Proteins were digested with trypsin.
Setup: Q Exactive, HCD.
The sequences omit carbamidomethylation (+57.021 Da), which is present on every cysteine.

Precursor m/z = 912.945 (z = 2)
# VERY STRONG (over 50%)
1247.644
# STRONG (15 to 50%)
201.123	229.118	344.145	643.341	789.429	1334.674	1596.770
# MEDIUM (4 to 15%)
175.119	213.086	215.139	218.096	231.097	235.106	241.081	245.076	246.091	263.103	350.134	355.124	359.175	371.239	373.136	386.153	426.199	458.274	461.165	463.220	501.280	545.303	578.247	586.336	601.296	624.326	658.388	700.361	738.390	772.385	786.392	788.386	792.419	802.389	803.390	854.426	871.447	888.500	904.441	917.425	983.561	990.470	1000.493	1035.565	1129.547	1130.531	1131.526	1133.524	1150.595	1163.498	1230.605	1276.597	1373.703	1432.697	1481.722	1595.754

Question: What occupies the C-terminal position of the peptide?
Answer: The residue is arginine (R).

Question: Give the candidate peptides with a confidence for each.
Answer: VEDFSPDFVMLSSPVR
ID confidence: secure

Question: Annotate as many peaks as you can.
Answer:
y11 1247.644
b3 344.145
y12 1334.674
y7 789.429
a2 201.123
y14 1596.770
b2 229.118
y5 545.303
y9 1035.565
y8 888.500
y6 658.388
y1 175.119
internal-FS 235.106
y10 1150.595
internal-DFS 350.134
y4 458.274
internal-PD 213.086
y3 371.239
internal-DF 263.103
internal-ED 245.076
y11 2+ 624.326
b5 578.247
Probably co-isolated: EENVGDFTLHYGVFEEVEPEELR/3 at m/z 913.09, with b3 373.136, y5 643.341, y6 772.385, y7 871.447, y8 1000.493, y10 1276.597, y12 1432.697, y13 1595.754